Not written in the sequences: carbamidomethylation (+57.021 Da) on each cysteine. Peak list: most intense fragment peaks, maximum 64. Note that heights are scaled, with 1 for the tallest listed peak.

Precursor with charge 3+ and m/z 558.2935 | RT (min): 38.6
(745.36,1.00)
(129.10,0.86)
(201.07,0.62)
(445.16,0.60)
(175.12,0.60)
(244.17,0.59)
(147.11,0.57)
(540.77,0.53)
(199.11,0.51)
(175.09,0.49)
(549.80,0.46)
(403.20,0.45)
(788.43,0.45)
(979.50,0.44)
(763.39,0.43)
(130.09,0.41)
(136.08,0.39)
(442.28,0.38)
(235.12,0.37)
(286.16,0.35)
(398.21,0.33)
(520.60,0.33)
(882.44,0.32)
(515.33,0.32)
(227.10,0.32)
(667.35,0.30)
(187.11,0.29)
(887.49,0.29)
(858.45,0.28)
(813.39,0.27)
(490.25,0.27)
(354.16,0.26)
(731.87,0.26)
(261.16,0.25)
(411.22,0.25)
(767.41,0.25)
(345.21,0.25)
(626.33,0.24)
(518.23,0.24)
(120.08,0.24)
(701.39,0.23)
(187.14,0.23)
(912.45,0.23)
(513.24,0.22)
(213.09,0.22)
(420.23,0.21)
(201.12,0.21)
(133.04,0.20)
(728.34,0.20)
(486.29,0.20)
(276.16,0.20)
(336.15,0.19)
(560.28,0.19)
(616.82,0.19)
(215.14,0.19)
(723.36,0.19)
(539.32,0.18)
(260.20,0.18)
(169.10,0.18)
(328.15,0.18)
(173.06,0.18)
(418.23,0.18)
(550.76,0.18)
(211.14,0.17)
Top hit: LPETLNELHLDHNK
Match confidence: almost certain, 99%
Modified residues: none
Formula: C73H117N21O24
Calculated monoisotopic mass: 1671.8580 Da
Intensity explained: 26%
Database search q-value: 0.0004
From protein: Biglycan (BGN, P21810)
Precursor neutral mass: 1671.859 Da
Termini: one end was not made by the enzyme
Order taken from the database: N6-L8
Interpreted peaks:
y1-18	129.10
y1-17	130.09
y1	147.11
b2	211.14
y2	261.16
internal-PET	328.15
y3	398.21
y4	513.24
y13^3	520.60
y9^2	560.28
y10^2	616.82
y5	626.33
y11^2	667.35
y12-17^2	723.36
y12^2	731.87
y6	763.39
y7-18	858.45

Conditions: The biological source of the sample is Homo sapiens. Sample conditions: material: aortic valve leaflet; extract: 4 M guanidine hydrochloride extract (core matrisome), deglycosylated. The protease here was trypsin. Precursors were fragmented using HCD; instrument: Q Exactive HF.